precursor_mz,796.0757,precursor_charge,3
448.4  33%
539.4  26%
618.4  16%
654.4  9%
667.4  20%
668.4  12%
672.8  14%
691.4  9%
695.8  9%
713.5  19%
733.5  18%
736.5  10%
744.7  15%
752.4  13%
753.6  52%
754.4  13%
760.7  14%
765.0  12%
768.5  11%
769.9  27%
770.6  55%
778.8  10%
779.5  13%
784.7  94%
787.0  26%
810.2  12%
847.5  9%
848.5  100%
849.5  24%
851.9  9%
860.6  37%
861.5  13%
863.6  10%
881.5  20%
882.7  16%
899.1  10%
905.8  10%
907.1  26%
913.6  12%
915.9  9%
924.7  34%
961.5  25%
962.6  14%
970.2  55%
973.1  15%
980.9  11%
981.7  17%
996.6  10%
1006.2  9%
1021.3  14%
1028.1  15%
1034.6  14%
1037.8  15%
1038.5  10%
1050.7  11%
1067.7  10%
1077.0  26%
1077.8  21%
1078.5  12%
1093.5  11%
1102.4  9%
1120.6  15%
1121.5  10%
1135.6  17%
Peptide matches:
- IAQLLQTLDSNNNLDDGIDVSK (0.99)
Elemental formula: C100H168N28O39; Theoretical neutral mass: 2385.2023 Da; Bonds covered: 14 of 21; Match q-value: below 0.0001; Order not shown by the fragments: I1-Q3, S10-N13, D19-V20
Peak annotations:
448.4  33% = y4
539.4  26% = b5
618.4  16% = y6
654.4  9% = none
667.4  20% = b6
668.4  12% = none
672.8  14% = none
691.4  9% = none
695.8  9% = none
713.5  19% = b13++
733.5  18% = y7
736.5  10% = none
744.7  15% = none
752.4  13% = none
753.6  52% = y14++
754.4  13% = none
760.7  14% = none
765.0  12% = none
768.5  11% = b7
769.9  27% = none
770.6  55% = none
778.8  10% = none
779.5  13% = none
784.7  94% = none
787.0  26% = none
810.2  12% = y15++
847.5  9% = none
848.5  100% = y8
849.5  24% = y8 M+1
851.9  9% = none
860.6  37% = y16++
861.5  13% = none
863.6  10% = b8-H2O
881.5  20% = b8
882.7  16% = none
899.1  10% = none
905.8  10% = none
907.1  26% = none
913.6  12% = b17++
915.9  9% = none
924.7  34% = y17++
961.5  25% = y9
962.6  14% = y9 M+1
970.2  55% = b18++
973.1  15% = none
980.9  11% = none
981.7  17% = none
996.6  10% = b9
1006.2  9% = none
1021.3  14% = none
1028.1  15% = none
1034.6  14% = none
1037.8  15% = y19++
1038.5  10% = none
1050.7  11% = none
1067.7  10% = none
1077.0  26% = b20++
1077.8  21% = none
1078.5  12% = none
1093.5  11% = none
1102.4  9% = none
1120.6  15% = b21++
1121.5  10% = none
1135.6  17% = none

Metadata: The study's record names Bathymodiolus thermophilus and Bathymodiolus azoricus. Recorded for this sample: material: gill tissue. Digestion: trypsin. Fragment tolerance: 0.5 m/z.